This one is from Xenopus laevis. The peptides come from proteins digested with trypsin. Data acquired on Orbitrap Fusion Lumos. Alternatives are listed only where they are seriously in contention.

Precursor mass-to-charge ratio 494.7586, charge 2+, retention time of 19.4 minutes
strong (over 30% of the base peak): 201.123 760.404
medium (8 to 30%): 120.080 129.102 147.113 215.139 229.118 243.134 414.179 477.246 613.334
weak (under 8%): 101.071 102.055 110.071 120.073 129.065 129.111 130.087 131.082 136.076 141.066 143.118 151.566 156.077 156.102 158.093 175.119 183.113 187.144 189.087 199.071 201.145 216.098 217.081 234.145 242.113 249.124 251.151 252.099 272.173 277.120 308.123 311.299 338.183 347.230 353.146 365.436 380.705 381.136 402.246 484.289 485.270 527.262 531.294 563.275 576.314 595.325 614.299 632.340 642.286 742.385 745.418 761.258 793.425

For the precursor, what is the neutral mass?
(m/z − 1.00728) × 2 = 987.503 Da.

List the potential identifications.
{"DIFEHLSK": "high"}

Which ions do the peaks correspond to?
mz,ion
102.055,immonium E
110.071,immonium H
120.080,immonium F
129.102,y1-H2O
130.087,y1-NH3
147.113,y1
201.123,a2
229.118,b2
234.145,y2
249.124,FE-CO internal
251.151,HL internal
277.120,FE internal
338.183,HLS internal
347.230,y3
380.705,y6^2
414.179,FEH internal
484.289,y4
527.262,IFEH internal
595.325,y5-H2O
613.334,y5
614.299,a5
642.286,b5
742.385,y6-H2O
760.404,y6